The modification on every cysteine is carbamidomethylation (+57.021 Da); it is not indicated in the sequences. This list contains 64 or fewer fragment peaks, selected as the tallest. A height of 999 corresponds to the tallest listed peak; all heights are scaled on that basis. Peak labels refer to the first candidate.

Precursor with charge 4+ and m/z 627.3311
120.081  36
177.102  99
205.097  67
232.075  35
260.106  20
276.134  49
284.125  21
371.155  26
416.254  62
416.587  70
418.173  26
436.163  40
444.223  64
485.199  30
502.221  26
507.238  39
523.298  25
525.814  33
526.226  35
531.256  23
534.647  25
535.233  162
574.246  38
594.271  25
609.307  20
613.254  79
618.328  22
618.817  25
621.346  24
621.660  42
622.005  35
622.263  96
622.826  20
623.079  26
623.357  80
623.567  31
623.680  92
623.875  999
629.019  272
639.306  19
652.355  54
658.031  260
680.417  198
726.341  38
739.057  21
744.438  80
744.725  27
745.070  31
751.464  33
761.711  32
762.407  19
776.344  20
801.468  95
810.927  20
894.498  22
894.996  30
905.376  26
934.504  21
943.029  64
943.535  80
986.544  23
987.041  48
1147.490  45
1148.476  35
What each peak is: 751.464 y6, 525.814 y8^2+ +WL, 623.875 y10^2+ +PV, 416.254 y10^3+, 680.417 y11^2+ +L, 744.438 y12^2+ +Q, 801.468 y13^2+ +N, 534.647 y13^3+, 894.498 y15^2+ +GE, 943.029 y16^2+ +P, 629.019 y16^3+, 986.544 y17^2+ +S, 658.031 y17^3+, 205.097 b2 +GF, 276.134 b3 +A, 436.163 b4 +C, 535.233 b5 +V, 622.263 b6 +S, 776.344 b8 +PG, 905.376 b9 +E, 1147.490 b11 +NQ, 934.504 y16-17^2+, 177.102 a2, 507.238 a5, 594.271 a6, 622.826 parent-18^4+, 623.079 parent-17^4+, 232.075 int. AC, 260.106 int. CV, 284.125 int. PGE, 371.155 int. SPGE, 418.173 int. ACVS, 526.226 int. PGENQ, 639.306 int. PGENQL, 120.081 imm F, 416.587 y10^3+ 13C, 894.996 y15^2+ 13C, 943.535 y16^2+ 13C, 987.041 y17^2+ 13C
Potential peptides:
1. GFACVSPGENQLPVWLPTRHLK [almost certain]
Elemental formula: C114H176N32O30S
Precursor error: +0.1 ppm
Matched intensity: 78%
Bonds covered: 13 of 21
Precursor neutral mass: 2505.295 Da
Order not shown by the fragments: G1-F2, P13-V14, W15-L16, P17-K22

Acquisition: The sample: run type: standard. The method of fragmentation was HCD. Material: synthetic peptides.